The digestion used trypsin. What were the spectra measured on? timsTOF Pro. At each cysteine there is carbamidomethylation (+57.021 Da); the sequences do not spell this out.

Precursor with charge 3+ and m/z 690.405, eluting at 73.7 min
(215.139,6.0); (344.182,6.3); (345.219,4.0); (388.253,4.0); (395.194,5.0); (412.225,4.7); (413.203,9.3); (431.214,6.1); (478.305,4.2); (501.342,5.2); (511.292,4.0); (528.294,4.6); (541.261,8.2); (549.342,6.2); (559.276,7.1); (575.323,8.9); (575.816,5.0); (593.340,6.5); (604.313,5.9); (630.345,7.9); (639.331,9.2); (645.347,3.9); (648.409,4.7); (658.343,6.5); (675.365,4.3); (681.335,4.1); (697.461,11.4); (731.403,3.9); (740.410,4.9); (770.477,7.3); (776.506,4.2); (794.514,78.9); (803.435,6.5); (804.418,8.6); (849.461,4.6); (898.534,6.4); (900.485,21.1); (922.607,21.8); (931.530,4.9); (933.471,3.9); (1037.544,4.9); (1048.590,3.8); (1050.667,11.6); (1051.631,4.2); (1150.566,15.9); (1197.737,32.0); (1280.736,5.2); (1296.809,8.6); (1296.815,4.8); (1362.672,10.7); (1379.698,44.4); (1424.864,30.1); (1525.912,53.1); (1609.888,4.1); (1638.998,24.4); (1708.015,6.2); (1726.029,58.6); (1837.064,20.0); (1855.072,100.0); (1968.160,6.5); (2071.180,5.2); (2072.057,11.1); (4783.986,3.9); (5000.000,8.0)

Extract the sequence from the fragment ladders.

The neutral mass calculated from the precursor m/z 690.405 and charge 3+ is 2068.193 Da.

y ladder, read from the C-terminal end, beginning with water plus a proton (19.018):
y(n) 388.253: +369.235 = an unassigned stretch
y(n) 501.342: +113.089 = L/I
y(n) 697.461: +196.119 = possibly P + V (order not shown)
y(n) 794.514: +97.053 = P
y(n) 922.607: +128.093 = K
y(n) 1050.667: +128.060 = Q
y(n) 1197.737: +147.070 = F
y(n) 1296.809: +99.072 = V
y(n) 1424.864: +128.055 = possibly Q, or A + G (order not shown)
y(n) 1525.912: +101.048 = T
y(n) 1638.998: +113.086 = L/I
y(n) 1726.029: +87.031 = S
y(n) 1855.072: +129.043 = E
y(n) 1968.160: +113.088 = L/I
How far from the last y ion to MH+? 101.04 = T

Start at 1.007 (a proton) and follow the b series from the N-terminus:
b2 215.139: +214.132 = possibly L/I + T (order not shown)
b3 344.182: +129.043 = E
b4 431.214: +87.032 = S
b6 645.347: +214.133 = possibly L/I + T (order not shown)

Combined: TLESLT{128.055}VFQKP{196.119}L{369.235}. These steps give only the mass of each gap. Any L could be I.

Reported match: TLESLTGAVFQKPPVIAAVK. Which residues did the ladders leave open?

128.055 = GA (calculated 128.059)
196.119 = PV (calculated 196.121)
369.235 = AAVK (calculated 369.238)
Total: 2068.193 Da calculated, 2068.193 Da from the precursor.

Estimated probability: 0.99
Interpreted peaks:
y4 388.253
y5 +I 501.342
y7 +PV 697.461
y8 +P 794.514
y9 +K 922.607
y10 +Q 1050.667
y11 +F 1197.737
y12 +V 1296.809
y14 +GA 1424.864
y15 +T 1525.912
y16 +L 1638.998
y17 +S 1726.029
y18 +E 1855.072
y19 +L 1968.160
b2 +TL 215.139
b3 +E 344.182
b4 +S 431.214
b6 +LT 645.347
y17-H2O 1708.015
y18-H2O 1837.064
b4-H2O 413.203
int PPVIA 478.305
int PPVIAA 549.342